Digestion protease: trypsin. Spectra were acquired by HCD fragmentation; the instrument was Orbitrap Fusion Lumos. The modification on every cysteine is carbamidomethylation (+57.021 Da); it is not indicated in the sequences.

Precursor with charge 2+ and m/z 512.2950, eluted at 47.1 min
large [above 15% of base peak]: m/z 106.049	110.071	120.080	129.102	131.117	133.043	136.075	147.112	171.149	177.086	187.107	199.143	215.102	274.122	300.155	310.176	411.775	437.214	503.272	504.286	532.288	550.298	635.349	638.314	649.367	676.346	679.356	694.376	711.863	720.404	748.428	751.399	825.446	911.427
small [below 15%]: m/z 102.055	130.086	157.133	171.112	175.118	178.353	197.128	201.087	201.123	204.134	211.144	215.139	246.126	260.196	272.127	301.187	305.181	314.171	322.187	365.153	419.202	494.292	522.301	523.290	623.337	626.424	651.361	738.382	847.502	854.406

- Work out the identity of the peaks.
  106.049 is y1+; 177.086 is y2+; 825.446 is y8+; 199.143 is b2+; 314.171 is b3+; 635.349 is b6+; 748.428 is b7+; 847.502 is b8+; 171.149 is a2+; 300.155 is int DLA; 322.187 is int LAH; 437.214 is int DLAH; 110.071 is H immonium

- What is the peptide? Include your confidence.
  {"VVDLAHLVAS": "almost certain"}

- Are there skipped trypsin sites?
  Missed cleavages: none.

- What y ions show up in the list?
  y1, y2 and y8.

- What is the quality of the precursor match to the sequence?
  Calc. m/z 512.2953, error -0.6 ppm.

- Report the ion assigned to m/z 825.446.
  m/z 825.446 is due to y8+, that is, the last 8 residues (DLAHLVAS), charge 1+.